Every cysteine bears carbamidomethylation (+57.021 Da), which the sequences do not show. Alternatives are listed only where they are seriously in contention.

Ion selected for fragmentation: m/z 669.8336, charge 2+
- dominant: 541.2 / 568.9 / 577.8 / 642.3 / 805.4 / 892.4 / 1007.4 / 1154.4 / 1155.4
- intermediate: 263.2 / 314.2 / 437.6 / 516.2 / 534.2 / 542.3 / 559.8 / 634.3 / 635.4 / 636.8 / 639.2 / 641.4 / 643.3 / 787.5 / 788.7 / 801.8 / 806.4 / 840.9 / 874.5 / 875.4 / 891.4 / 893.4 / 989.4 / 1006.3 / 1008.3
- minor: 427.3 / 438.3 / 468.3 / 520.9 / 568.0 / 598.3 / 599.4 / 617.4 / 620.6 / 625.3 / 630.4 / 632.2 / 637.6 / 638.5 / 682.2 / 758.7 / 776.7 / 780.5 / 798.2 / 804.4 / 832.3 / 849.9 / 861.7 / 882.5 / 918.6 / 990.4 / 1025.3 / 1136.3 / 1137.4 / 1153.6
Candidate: ALFDSYTNLER(+10), 99%
Molecular formula: C53[13C]6H89N11[15N]4O20
Precursor mass error: +2.6 ppm
Cleavages seen: 8 of 10
Residues whose order the peaks leave open: L9-R11
Identified fragments:
  427.3 y3
  541.2 y4
  642.3 y5
  805.4 y6
  892.4 y7
  1007.4 y8
  1154.4 y9
  577.8 y9++
  634.3 y10++
  534.2 b5
  798.2 b7
  989.4 y8-H2O
  568.9 y9-H2O++
  516.2 b5-H2O
  780.5 b7-H2O
  314.2 y2 or b3-H2O
  625.3 y5-NH3 or y10-H2O++
  1137.4 b10-NH3 or y9-NH3
  542.3 y4 isotope
  643.3 y5 isotope
  806.4 y6 isotope
  893.4 y7 isotope
  1008.3 y8 isotope
  1155.4 y9 isotope

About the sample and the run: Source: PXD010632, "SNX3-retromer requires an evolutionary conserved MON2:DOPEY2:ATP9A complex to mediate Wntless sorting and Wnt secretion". Biological source: Homo sapiens. Sample details: strain: RPE-1; material: cell lysate; extract: GFP nanotrap immunoprecipitation; silac channels: GFP (light), GFP-SNX3 (medium), GFP-SNX12 (heavy). Protease used: trypsin. MS/MS on LTQ Orbitrap Velos, fragmentation by CID. Fragment tolerance: 0.5 m/z.